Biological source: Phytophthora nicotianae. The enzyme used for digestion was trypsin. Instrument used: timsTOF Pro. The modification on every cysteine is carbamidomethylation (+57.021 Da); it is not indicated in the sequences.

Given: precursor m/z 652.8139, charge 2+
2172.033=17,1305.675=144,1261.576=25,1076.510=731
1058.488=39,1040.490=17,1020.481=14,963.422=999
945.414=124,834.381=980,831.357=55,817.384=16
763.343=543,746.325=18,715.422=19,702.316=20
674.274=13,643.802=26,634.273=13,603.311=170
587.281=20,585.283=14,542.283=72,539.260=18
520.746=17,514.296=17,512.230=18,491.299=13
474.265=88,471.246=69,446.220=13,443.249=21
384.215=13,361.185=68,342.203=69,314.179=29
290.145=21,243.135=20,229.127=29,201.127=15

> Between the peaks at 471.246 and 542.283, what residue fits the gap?
Subtraction gives 71.037, which matches the residue mass of alanine (A) (71.037).

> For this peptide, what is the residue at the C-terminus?
R (arginine).

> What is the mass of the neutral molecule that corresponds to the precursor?
Applying (m/z − 1.00728) × 2 yields 1303.613 Da.

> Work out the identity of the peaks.
963.422 = y8+; 834.381 = y7+; 1076.510 = y9+; 763.343 = y6+; 603.311 = y5+; 945.414 = y8-H2O+; 474.265 = y4+; 542.283 = b5+; 471.246 = b4+; 342.203 = b3+; 361.185 = y3+; 831.357 = b7+; 1058.488 = y9-H2O+; 643.802 = precursor-H2O++; 290.145 = y2+; 443.249 = a4+; 702.316 = b6+; 243.135 = int. IE

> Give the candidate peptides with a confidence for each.
DIIEACEIADR [very strong]

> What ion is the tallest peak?
Ion y8+ is the peak at m/z 963.422: the last 8 residues (EACEIADR), charge 1+.

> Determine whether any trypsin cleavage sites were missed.
None.

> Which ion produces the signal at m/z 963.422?
m/z 963.422 is y8+: the last 8 residues (EACEIADR), charge 1+.

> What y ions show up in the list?
y2, y3, y4, y5, y6, y7, y8 and y9.